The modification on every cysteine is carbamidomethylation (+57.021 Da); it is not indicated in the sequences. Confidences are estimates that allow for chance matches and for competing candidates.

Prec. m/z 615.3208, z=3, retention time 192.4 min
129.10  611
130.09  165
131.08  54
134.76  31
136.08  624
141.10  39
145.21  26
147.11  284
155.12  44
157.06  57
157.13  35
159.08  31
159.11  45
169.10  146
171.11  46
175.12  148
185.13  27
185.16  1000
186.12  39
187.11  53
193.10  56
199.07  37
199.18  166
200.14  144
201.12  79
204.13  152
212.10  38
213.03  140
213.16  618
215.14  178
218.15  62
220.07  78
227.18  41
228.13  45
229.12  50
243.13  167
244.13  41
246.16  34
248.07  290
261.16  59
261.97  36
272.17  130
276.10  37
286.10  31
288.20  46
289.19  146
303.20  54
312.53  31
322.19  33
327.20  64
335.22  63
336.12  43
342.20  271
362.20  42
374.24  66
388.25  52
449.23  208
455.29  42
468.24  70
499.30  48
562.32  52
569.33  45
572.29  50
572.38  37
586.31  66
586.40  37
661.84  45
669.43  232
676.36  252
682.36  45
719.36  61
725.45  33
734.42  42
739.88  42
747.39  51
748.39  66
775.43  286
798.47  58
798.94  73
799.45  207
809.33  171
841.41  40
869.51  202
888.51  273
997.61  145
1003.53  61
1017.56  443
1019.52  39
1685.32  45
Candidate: SCEEDLLKAEPALVAAK - 0.99
Mods: only the fixed ones; Formula: C79H134N20O28S; Monoisotopic mass: 1842.9397 Da; Bonds covered: 12 of 16; Protein match: AAA+ ATPase domain-containing protein (TRIADDRAFT_20411, B3RPT9)
Peak annotations:
* 129.10 = y1-18
* 248.07 = b2
* 147.11 = y1
* 669.43 = y7
* 869.51 = y9
* 130.09 = y1-17
* 289.19 = y3
* 997.61 = y10
* 200.14 = y2-18
* 201.12 = y2-17
* 220.07 = a2
* 798.94 = y15^2
* 586.31 = y16^3
* 335.22 = y7^2
* 218.15 = y2
* 798.47 = y8
* 388.25 = y4
* 499.30 = y10^2
* 734.42 = y14^2
* 572.38 = y6
Likely co-fragmented peptide: VLELVNISTNK (2+), giving b2 213.16, y2 261.16, b3 342.20, y3 362.20, y4 449.23, b4 455.29, y5 562.32, y6 676.36, y7 775.43, y8 888.51, y9 1017.56

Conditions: The sample was sourced from Trichoplax sp. H2. Recorded for this sample: material: whole animals. The digesting enzyme was trypsin. MS/MS on Q Exactive, fragmentation by HCD.